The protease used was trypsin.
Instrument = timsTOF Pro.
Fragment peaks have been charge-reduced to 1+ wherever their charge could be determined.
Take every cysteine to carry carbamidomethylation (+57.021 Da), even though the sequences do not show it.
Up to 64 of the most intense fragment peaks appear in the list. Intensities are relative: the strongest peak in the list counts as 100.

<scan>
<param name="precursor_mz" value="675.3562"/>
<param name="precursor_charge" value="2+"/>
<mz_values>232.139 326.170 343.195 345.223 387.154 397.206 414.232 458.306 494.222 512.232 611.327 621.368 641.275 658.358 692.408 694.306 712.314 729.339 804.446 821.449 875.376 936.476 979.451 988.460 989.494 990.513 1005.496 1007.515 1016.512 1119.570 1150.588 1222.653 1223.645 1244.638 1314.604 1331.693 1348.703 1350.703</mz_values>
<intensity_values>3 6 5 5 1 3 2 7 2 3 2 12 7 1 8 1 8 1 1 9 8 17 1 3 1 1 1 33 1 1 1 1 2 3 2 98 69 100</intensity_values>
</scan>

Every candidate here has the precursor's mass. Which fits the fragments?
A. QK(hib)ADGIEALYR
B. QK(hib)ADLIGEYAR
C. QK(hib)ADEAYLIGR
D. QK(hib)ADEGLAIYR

Answer C: QK(hib)ADEAYLIGR. Matched b and y ions by option: 6 for A, 6 for B, 13 for C and 7 for D.

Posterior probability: 90%
What each peak is: y2 at 232.139, b2-NH3 at 326.170, b2 at 343.195, y3 at 345.223, b3-NH3 at 397.206, b3 at 414.232, y4 at 458.306, b4-NH3 at 512.232, y10++ at 611.327, y5 at 621.368, b5-NH3 at 641.275, y6 at 692.408, b6-NH3 at 712.314, b6 at 729.339, y7 at 821.449, b7-NH3 at 875.376, y8 at 936.476, b8-NH3 at 988.460, y9-H2O at 989.494, b8 at 1005.496, y9 at 1007.515